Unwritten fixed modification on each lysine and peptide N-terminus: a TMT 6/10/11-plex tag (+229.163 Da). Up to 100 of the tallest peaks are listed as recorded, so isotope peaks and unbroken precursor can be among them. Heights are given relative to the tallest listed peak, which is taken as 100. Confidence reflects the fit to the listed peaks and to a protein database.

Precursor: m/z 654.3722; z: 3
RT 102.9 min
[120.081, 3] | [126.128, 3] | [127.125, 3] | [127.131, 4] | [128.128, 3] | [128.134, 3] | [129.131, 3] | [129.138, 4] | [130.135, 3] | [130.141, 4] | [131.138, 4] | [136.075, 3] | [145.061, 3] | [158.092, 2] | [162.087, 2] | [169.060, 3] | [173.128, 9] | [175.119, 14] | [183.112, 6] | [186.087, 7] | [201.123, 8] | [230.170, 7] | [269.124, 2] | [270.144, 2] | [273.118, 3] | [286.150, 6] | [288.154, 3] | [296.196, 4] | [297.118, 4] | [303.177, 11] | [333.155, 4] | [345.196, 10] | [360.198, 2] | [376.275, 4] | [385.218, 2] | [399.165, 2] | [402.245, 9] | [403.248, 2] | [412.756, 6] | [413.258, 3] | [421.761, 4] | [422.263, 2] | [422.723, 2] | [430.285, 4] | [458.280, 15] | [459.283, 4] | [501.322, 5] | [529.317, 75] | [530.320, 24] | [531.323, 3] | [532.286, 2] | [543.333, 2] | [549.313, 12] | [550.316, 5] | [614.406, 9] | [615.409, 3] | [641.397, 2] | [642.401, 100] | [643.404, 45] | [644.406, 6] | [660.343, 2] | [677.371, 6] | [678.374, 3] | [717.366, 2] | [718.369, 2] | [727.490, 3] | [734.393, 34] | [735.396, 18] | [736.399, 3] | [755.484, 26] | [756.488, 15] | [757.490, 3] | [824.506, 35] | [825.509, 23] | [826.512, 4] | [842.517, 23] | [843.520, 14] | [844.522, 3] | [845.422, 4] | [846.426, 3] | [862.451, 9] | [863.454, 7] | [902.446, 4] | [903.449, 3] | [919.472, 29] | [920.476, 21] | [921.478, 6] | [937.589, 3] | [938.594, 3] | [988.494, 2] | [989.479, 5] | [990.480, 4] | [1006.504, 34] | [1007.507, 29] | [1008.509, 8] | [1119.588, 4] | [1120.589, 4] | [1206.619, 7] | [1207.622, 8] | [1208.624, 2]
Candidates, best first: {"DLALISLSGQGQFVQR": "99%"}
Modified residues: only the fixed ones | Chemical formula: C84[13C]4H146N23[15N]O26 | Precursor mass error: +0.2 ppm | Protein match: EG:152A3.5 protein (Fbgn0003116;pn protein) (pn, O18399) | Observed mass: 1960.095 Da
Peak assignments:
- 120.081: Imm-F
- 126.128: tag reporter
- 127.125: tag reporter
- 127.131: tag reporter
- 128.128: tag reporter
- 128.134: tag reporter
- 129.131: tag reporter
- 129.138: tag reporter
- 130.135: tag reporter
- 130.141: tag reporter
- 131.138: tag reporter
- 145.061: int(SG)
- 158.092: y1-NH3
- 173.128: int(IS-CO)
- 175.119: y1
- 183.112: int(IS-H2O)
- 186.087: int(GQ)
- 201.123: int(IS)
- 230.170: tag ion
- 270.144: int(SLS-H2O)
- 273.118: int(SGQ)
- 286.150: y2-NH3
- 288.154: int(SLS)
- 303.177: y2
- 333.155: int(GQF)
- 345.196: b1
- 385.218: y3-NH3
- 402.245: y3
- 403.248: y3 M+1
- 430.285: a2
- 458.280: b2
- 459.283: b2 M+1
- 501.322: a3
- 529.317: b3
- 530.320: b3 M+1
- 531.323: b3 M+2
- 532.286: y4-NH3
- 549.313: y4
- 550.316: y4 M+1
- 614.406: a4
- 615.409: a4 M+1
- 642.401: b4
- 643.404: b4 M+1
- 644.406: b4 M+2
- 660.343: y5-NH3
- 677.371: y5
- 678.374: y5 M+1
- 717.366: y6-NH3
- 718.369: y6-NH3 M+1
- 727.490: a5
- 734.393: y6
- 735.396: y6 M+1
- 736.399: y6 M+2
- 755.484: b5
- 756.488: b5 M+1
- 757.490: b5 M+2
- 824.506: b6-H2O
- 825.509: b6-H2O M+1
- 826.512: b6-H2O M+2
- 842.517: b6
- 843.520: b6 M+1
- 844.522: b6 M+2
- 845.422: y7-NH3
- 846.426: y7-NH3 M+1
- 862.451: y7
- 863.454: y7 M+1
- 902.446: y8-NH3
- 903.449: y8-NH3 M+1
- 919.472: y8
- 920.476: y8 M+1
- 921.478: y8 M+2
- 937.589: b7-H2O
- 938.594: b7-H2O M+1
- 988.494: y9-H2O
- 989.479: y9-NH3
- 990.480: y9-NH3 M+1
- 1006.504: y9
- 1007.507: y9 M+1
- 1008.509: y9 M+2
- 1119.588: y10
- 1120.589: y10 M+1
- 1206.619: y11
- 1207.622: y11 M+1
- 1208.624: y11 M+2

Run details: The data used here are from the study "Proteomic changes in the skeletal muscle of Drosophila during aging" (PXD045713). Species sampled: Drosophila melanogaster. Sample details: run type: fraction series; strain: w1118; material: thorax (skeletal muscle), male; mixed conditions: age 1 week and 8 weeks; fraction: 3. Enzymatic digestion was performed using trypsin. Instrument: Orbitrap Fusion; fragmentation: HCD.